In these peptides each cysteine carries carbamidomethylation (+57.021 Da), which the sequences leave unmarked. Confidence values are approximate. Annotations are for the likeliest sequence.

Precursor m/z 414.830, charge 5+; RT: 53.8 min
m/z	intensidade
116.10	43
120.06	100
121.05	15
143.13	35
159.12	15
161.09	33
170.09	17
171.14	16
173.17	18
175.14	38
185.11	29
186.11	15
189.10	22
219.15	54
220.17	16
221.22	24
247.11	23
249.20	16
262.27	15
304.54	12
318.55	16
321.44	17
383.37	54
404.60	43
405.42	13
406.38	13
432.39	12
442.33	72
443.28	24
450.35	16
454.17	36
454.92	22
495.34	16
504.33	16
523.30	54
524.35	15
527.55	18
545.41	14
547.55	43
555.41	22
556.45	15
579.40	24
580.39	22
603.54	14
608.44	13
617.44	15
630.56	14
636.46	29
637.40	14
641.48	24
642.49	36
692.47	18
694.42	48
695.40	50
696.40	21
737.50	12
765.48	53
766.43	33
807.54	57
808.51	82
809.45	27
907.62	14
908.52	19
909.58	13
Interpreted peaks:
- 175.14: y1
- 173.17: y3 2+
- 442.33: y4
- 555.41: y5
- 692.47: y6
- 908.52: y8
- 547.55: y10 2+
- 523.30: b5
- 262.27: b5 2+
- 636.46: b6
- 765.48: b7
- 383.37: b7 2+
- 495.34: a5
- 608.44: a6
- 737.50: a7
- 443.28: y4 isotope
- 524.35: b5 isotope
- 637.40: b6 isotope
- 766.43: b7 isotope
- 909.58: y8 isotope
Suggested sequence: RHSAALEVLGQSEHLPGLR 99%
Bonds covered: 10 of 18
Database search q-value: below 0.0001

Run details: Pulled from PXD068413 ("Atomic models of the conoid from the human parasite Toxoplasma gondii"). Source organism: Toxoplasma gondii. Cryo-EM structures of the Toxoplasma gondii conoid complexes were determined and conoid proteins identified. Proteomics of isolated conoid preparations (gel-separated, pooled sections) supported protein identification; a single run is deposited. Peptides were produced with trypsin as the protease. MS used: Orbitrap Eclipse. Fragment masses are of low resolution, good to about 0.5 m/z.